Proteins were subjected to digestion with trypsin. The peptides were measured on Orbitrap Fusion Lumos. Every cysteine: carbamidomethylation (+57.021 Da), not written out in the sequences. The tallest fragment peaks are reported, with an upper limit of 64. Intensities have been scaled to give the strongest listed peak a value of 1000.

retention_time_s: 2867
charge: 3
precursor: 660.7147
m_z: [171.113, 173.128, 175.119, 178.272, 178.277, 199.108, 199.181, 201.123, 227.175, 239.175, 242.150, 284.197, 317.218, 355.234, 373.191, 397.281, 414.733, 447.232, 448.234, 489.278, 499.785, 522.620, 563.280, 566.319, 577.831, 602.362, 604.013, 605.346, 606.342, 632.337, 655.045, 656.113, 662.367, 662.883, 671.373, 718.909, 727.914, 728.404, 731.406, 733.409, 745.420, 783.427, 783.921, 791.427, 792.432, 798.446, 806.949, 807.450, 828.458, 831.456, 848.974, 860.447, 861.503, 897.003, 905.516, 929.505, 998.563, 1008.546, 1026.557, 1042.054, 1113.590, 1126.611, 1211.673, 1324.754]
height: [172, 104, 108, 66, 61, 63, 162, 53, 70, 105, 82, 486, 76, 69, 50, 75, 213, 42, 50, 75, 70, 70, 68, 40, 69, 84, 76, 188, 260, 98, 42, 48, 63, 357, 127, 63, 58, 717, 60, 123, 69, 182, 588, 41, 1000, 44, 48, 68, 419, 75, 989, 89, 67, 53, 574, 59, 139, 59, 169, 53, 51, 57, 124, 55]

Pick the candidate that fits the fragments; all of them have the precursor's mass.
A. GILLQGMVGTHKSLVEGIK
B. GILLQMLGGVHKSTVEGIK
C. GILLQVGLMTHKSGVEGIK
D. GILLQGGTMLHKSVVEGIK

B

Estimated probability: 99%
Annotation: {"171.113": "b2", "173.128": "int. TV-CO", "199.181": "int. IL-CO", "201.123": "int. TV", "227.175": "int. IL", "242.150": "int. LQ", "284.197": "b3", "317.218": "y3", "355.234": "int. LLQ", "373.191": "int. LQM", "397.281": "b4", "499.785": "y9(2+)", "566.319": "y16(3+)", "577.831": "y11(2+)", "604.013": "y17(3+)", "606.342": "y12(2+)", "655.045": "parent-NH3(3+)", "662.883": "y13(2+)", "728.404": "y14(2+)", "733.409": "y7", "783.427": "y15-H2O(2+)", "783.921": "y15-NH3(2+)", "792.432": "y15(2+)", "848.974": "y16(2+)", "861.503": "y8", "897.003": "y17-NH3(2+)", "905.516": "y17(2+)", "998.563": "y9", "1211.673": "y12", "1324.754": "y13"}